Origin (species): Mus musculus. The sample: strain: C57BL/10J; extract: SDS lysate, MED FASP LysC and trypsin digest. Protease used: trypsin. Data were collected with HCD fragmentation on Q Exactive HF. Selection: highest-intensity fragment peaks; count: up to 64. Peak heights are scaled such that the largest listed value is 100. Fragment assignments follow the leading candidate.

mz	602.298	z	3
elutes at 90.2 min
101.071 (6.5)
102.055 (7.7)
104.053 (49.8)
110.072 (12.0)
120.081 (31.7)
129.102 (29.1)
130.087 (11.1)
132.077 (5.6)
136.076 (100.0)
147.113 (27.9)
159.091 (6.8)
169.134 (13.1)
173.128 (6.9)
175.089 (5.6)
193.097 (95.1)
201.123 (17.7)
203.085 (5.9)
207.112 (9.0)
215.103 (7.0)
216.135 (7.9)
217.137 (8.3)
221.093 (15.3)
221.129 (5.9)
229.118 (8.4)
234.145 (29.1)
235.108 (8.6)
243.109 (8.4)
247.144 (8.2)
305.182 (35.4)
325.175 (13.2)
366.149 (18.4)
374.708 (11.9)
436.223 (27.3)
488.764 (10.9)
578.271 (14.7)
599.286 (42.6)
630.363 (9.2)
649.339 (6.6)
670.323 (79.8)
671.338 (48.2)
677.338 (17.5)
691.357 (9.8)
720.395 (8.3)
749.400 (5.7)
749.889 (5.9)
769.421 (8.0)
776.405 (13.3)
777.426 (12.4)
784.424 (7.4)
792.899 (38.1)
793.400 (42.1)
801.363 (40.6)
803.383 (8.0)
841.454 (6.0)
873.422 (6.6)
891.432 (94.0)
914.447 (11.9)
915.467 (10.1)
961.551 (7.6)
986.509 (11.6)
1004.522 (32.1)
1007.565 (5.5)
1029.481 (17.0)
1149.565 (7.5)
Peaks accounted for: 147.113 y1 +K; 234.145 y2 +S; 305.182 y3 +A; 436.223 y4 +M; 599.286 y5 +Y; 670.323 y6 +A; 801.363 y7 +M; 914.447 y8 +L; 1029.481 y9 +D; 792.899 y14(2+); 221.093 b2 +GY; 578.271 b5 +SNR; 677.338 b6 +V; 776.405 b7 +V; 891.432 b8 +D; 1004.522 b9 +L; 129.102 y1-H2O; 130.087 y1-NH3; 216.135 y2-H2O; 203.085 b2-H2O; 873.422 b8-H2O; 986.509 b9-H2O; 193.097 a2; 649.339 a6; 201.123 int. DL-CO; 207.112 int. AY-CO; 215.103 int. VD; 229.118 int. DL; 235.108 int. AY; 366.149 int. MAY; 104.053 immonium M; 136.076 immonium Y; 793.400 y14(2+) M+1
Best hit: GYSNRVVDLMAYMASK
Match probability: 0.99
Other candidates: -
Elemental formula: C78H125N21O24S2
Observed mass: 1803.872 Da
Peptide ends: one end was not made by the enzyme